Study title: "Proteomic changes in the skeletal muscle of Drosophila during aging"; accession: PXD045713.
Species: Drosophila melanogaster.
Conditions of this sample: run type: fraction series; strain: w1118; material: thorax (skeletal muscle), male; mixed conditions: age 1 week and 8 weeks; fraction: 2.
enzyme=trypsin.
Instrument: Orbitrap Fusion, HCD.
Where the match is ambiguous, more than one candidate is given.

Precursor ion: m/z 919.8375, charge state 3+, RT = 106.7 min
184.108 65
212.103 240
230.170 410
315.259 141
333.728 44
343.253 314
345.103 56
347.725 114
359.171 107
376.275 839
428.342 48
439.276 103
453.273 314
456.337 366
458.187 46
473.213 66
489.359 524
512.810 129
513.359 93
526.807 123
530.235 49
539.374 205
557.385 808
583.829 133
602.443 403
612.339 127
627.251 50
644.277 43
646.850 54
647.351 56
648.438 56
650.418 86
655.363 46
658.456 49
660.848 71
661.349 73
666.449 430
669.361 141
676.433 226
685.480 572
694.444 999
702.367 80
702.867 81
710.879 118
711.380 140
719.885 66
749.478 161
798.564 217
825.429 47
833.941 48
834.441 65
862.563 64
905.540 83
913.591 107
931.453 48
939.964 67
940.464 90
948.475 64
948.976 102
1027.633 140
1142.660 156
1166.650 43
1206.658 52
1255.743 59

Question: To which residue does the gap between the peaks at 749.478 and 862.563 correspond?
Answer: Spacing 113.085 -> leucine or isoleucine (L/I), residue mass 113.084.

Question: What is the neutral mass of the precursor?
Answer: The value is 2756.491 Da, the product of (m/z − 1.00728) and 3.

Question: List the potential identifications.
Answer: (tmt)-IITHPNFNGNTLDNDIM(ox)LIK(tmt)
Probability correct: 0.99

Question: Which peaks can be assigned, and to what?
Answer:
int PN-CO 184.108
int PN 212.103
cleaved tag 230.170
a1 315.259
b1 343.253
int DND 345.103
b4²⁺ 347.725
int PNF 359.171
y1 376.275
a2 428.342
b6²⁺ 453.273
b2 456.337
int LDND 458.187
int PNFN 473.213
y2 489.359
b7²⁺ 526.807
int PNFNG 530.235
b3-H2O 539.374
b3 557.385
b8²⁺ 583.829
y3 602.443
b9²⁺ 612.339
int PNFNGN 644.277
b10-NH3²⁺ 660.848
b10-NH3²⁺ iso1 661.349
a4 666.449
b10²⁺ 669.361
b4-H2O 676.433
y4-CH4SO 685.480
b4 694.444
b11-H2O²⁺ 710.879
b11-H2O²⁺ iso1 711.380
b11²⁺ 719.885
y4 749.478
y5-CH4SO 798.564
b13-NH3²⁺ 825.429
b13²⁺ 833.941
b13²⁺ iso1 834.441
y5 862.563
b6 905.540
y6-CH4SO 913.591
b15-NH3²⁺ 939.964
b15-NH3²⁺ iso1 940.464
b15²⁺ 948.475
b15²⁺ iso1 948.976
y7-CH4SO 1027.633
y8-CH4SO 1142.660
b8 1166.650
y8 1206.658
y9-CH4SO 1255.743

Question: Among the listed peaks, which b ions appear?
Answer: b1, b2, b3, b4, b6, b7, b8, b9, b10, b11, b13 and b15.